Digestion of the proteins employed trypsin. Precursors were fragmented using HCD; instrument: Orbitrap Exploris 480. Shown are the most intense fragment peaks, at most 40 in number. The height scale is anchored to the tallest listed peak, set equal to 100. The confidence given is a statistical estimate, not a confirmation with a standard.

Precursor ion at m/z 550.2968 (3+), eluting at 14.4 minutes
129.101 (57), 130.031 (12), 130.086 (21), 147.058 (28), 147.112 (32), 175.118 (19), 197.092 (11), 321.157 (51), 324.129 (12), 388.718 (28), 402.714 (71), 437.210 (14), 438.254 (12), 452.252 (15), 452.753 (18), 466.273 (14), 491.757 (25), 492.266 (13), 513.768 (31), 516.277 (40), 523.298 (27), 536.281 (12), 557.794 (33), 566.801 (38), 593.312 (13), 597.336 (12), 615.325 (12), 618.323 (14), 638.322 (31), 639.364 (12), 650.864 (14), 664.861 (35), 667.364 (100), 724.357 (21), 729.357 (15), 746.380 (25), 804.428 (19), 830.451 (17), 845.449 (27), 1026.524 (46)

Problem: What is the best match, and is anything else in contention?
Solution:
- RPYIHHVQTPVC(+71.04)K [0.90]

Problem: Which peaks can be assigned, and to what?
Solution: {"y1": 147.112, "y2": 321.157, "y5": 618.323, "y6": 746.380, "y7": 845.449, "y8(2+)": 491.757, "b5": 667.364, "b6": 804.428, "b6(2+)": 402.714, "b7(2+)": 452.252, "b8(2+)": 516.277, "b9(2+)": 566.801, "b10(2+)": 615.325, "b11(2+)": 664.861, "y1-H2O": 129.101, "y1-NH3": 130.086, "y6-NH3": 729.357, "b9-H2O(2+)": 557.794}

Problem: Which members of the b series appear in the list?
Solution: b5, b6, b7, b8, b9, b10 and b11.

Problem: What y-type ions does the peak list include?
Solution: y1, y2, y5, y6, y7 and y8.

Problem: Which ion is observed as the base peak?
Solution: At m/z 667.364 the ion is b5, which denotes the first 5 residues (RPYIH), charge 1+.